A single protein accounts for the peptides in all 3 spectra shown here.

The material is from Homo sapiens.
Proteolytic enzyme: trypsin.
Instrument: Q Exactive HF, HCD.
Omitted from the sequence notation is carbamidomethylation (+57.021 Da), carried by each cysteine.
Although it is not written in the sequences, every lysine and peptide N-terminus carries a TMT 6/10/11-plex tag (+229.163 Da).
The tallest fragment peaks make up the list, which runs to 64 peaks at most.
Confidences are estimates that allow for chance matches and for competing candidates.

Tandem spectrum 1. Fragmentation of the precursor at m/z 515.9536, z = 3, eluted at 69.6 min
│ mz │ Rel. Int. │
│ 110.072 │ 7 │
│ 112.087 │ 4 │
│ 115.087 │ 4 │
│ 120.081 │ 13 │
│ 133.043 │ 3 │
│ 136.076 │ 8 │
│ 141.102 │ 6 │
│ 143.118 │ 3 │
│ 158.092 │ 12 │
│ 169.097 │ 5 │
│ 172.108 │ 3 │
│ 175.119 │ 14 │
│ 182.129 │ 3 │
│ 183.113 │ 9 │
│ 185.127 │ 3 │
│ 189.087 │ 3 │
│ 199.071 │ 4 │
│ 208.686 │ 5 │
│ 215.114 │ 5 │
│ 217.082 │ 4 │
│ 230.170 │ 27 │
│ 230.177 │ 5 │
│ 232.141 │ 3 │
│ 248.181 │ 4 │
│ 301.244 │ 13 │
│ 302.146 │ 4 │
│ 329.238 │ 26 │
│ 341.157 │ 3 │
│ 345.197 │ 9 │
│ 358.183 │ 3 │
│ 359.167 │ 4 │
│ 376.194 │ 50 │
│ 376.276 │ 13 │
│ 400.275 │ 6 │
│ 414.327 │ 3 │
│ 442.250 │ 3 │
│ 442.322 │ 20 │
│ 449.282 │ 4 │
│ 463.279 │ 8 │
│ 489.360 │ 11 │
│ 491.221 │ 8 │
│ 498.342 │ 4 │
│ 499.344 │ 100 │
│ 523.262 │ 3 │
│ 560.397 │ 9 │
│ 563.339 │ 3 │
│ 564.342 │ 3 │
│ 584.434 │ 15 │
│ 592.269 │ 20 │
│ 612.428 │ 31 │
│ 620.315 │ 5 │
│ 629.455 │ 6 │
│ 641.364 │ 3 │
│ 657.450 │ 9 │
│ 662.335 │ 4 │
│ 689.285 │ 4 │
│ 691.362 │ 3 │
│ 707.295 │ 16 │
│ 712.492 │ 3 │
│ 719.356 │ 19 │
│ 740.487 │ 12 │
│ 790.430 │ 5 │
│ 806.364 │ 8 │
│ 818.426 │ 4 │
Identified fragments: y1 (175.119), y2 (232.141), y4 (376.194), y5 (491.221), y6 (592.269), y7 (707.295), y8 (806.364), b1 (329.238), b2 (442.322), b3 (499.344), b4 (612.428), b5 (740.487), y1-NH3 (158.092), y2-NH3 (215.114), y3-NH3 (302.146), y4-H2O (358.183), y4-NH3 (359.167), y7-H2O (689.285), a1 (301.244), a2 (414.327), a4 (584.434), a5 (712.492), int(DT-CO) (189.087), int(DT-H2O) (199.071), int(DT) (217.082), immonium R-NH3 (112.087), intact tag (230.170)
Peptide candidates: {"VLGIQVDTDGSGR": 0.99}

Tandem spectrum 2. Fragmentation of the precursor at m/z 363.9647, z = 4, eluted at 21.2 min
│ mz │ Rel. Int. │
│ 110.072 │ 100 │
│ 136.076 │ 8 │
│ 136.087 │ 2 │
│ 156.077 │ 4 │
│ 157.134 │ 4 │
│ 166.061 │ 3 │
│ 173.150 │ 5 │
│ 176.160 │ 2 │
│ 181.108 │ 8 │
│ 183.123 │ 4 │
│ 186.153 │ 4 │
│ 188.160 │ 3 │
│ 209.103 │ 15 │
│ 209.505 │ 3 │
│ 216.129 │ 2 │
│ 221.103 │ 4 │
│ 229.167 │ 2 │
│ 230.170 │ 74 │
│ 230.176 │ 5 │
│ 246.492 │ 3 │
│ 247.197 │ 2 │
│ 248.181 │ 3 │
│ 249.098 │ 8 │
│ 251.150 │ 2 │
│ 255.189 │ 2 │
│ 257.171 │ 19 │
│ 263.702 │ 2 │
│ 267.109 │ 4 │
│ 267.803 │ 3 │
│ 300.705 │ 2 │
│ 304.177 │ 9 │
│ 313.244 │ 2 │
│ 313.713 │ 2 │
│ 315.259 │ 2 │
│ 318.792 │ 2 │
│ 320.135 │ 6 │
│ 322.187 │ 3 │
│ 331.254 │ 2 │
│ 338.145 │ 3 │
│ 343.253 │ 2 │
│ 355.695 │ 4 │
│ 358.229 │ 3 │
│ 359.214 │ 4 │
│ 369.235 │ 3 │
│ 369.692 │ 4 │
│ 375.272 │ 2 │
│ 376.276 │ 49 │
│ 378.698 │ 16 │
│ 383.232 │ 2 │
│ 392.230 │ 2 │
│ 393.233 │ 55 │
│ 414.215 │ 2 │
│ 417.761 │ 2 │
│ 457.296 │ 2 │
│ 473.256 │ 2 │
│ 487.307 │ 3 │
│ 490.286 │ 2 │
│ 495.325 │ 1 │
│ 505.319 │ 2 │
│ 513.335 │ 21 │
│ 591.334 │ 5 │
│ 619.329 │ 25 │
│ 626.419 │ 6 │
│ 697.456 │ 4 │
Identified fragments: y1 (376.276), y2 (513.335), y2 2+ (257.171), y3 (626.419), y3 2+ (313.713), y4 (697.456), y5 2+ (417.761), b1 (393.233), b2 (490.286), b3 (619.329), b4 2+ (378.698), b5 2+ (414.215), y2-H2O (495.325), b4-H2O 2+ (369.692), a3 (591.334), int(HA-CO) (181.108), int(HA) (209.103), int(EH-H2O) (249.098), int(IH) (251.150), int(EH) (267.109), int(EHA-H2O) (320.135), int(HAI) (322.187), int(EHA) (338.145), immonium H (110.072), immonium Y (136.076), intact tag (230.170)
Peptide candidates: {"YPEHAIHK": 0.99}

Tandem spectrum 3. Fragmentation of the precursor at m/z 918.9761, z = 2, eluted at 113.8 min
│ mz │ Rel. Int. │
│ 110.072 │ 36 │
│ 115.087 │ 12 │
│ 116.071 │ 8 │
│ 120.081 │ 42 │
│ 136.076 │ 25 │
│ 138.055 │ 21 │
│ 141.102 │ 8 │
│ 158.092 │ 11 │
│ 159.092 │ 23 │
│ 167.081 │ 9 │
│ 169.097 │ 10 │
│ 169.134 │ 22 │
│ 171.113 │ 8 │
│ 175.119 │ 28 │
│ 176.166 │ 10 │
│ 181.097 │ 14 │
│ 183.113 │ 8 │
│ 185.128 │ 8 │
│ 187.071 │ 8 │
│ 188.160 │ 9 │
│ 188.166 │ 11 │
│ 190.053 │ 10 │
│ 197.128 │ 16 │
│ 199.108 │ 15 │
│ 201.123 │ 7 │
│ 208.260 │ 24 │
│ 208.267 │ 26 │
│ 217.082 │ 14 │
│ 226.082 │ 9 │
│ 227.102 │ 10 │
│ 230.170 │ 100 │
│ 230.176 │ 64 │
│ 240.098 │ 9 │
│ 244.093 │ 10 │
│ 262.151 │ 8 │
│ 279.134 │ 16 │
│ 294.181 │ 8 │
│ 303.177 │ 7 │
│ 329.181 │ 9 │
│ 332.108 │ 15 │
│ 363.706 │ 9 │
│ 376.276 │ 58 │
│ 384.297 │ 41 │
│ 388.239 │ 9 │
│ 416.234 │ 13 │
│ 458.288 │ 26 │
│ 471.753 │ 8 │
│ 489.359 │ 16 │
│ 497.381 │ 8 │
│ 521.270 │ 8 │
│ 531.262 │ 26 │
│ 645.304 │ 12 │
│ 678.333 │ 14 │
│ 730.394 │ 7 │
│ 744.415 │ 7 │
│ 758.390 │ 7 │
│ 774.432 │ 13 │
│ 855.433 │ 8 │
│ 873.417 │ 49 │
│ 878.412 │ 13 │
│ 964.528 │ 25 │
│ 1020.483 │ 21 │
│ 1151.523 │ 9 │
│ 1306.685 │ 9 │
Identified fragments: y1 (175.119), y2 (262.151), y8 (964.528), y11 (1306.685), b2 (416.234), b3 (531.262), b4 (645.304), b5 (758.390), b6 (873.417), b7 (1020.483), b8 (1151.523), y1-NH3 (158.092), a2 (388.239), a5 (730.394), immonium F (120.081), intact tag (230.170)
Peptide candidates: {"GEDNIDFMPTILSR": 0.99}

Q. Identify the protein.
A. DNA replication licensing factor MCM5 (MCM5, P33992).

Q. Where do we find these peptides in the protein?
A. VLGIQVDTDGSGR (296-308), GEDNIDFMPTILSR (500-513), YPEHAIHK (703-710).

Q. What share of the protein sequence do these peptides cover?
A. 35 of 734 residues, which is 5%.